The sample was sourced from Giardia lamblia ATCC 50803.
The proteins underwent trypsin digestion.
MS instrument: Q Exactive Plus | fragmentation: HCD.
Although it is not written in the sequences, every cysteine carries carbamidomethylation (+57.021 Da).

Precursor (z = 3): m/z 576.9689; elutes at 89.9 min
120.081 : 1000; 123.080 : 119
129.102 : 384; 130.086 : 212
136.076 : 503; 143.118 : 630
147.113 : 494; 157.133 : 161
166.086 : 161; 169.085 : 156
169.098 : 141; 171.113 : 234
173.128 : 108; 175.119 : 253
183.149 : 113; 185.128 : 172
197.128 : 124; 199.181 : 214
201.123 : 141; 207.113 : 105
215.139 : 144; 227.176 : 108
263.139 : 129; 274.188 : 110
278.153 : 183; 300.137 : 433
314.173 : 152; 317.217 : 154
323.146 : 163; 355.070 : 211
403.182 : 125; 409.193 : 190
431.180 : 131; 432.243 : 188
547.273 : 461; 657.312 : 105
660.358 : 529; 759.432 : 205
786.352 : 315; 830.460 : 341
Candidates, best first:
1. IAELDDEIAVLN(+0.98)DGLK [99%]
PTMs: deamidation on N12; Monoisotopic mass: 1727.8829 Da; Precursor error: +1.1 ppm; Matched intensity: 40%; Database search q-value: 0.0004; Neutral mass: 1727.885 Da
Peak annotations:
129.102 y1-H2O
130.086 y1-NH3
147.113 y1
157.133 a2
185.128 b2
314.173 b3
317.217 y3
432.243 y4
547.273 y5
657.312 b6
660.358 y6
759.432 y7
786.352 b7
830.460 y8